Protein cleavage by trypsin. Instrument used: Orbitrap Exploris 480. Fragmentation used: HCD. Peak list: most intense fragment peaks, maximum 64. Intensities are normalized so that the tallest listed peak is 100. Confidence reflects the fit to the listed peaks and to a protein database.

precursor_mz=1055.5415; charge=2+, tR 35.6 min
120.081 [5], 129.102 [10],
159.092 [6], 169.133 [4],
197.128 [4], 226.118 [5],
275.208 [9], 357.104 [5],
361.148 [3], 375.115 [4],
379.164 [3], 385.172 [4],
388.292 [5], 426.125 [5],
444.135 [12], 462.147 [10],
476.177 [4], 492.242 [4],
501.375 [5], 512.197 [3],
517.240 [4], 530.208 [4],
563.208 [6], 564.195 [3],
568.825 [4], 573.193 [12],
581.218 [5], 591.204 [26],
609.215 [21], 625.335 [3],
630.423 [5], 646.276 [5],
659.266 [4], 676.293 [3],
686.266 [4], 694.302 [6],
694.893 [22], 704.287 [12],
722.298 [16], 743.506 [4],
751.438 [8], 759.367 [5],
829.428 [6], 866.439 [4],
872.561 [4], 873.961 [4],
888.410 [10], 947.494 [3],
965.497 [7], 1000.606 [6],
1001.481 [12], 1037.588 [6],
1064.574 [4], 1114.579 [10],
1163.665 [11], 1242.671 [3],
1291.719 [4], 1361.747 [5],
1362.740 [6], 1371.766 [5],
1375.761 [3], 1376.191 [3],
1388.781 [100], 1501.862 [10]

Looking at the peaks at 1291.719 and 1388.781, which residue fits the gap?
The separation is 97.062, consistent with proline (P) at residue mass 97.053.

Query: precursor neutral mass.
Multiplying (m/z − 1.00728) by 2 gives a neutral mass of 2109.068 Da.

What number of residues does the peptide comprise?
18 amino acid residues.

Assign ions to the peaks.
120.081 F immonium; 129.102 y1-H2O; 226.118 int. PQ; 275.208 y2; 357.104 b4-H2O; 375.115 b4; 379.164 int. SGSF; 388.292 y3; 444.135 b5-H2O; 462.147 b5; 501.375 y4; 517.240 int. PQYQ; 581.218 a6; 591.204 b6-H2O; 609.215 b6; 630.423 y5; 694.302 a7; 694.893 y11(2+); 704.287 b7-H2O; 722.298 b7; 743.506 y6; 751.438 y12(2+); 759.367 int. PQYQEL; 1000.606 y8; 1163.665 y9; 1291.719 y10; 1388.781 y11; 1501.862 y12

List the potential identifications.
DDSGSFLPQYQELEIIKK (prob. 99%)

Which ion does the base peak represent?
The peak at m/z 1388.781 is y11: the last 11 residues (PQYQELEIIKK), charge 1+.

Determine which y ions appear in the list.
y2, y3, y4, y5, y6, y8, y9, y10, y11 and y12.

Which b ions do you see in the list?
b4, b5, b6 and b7.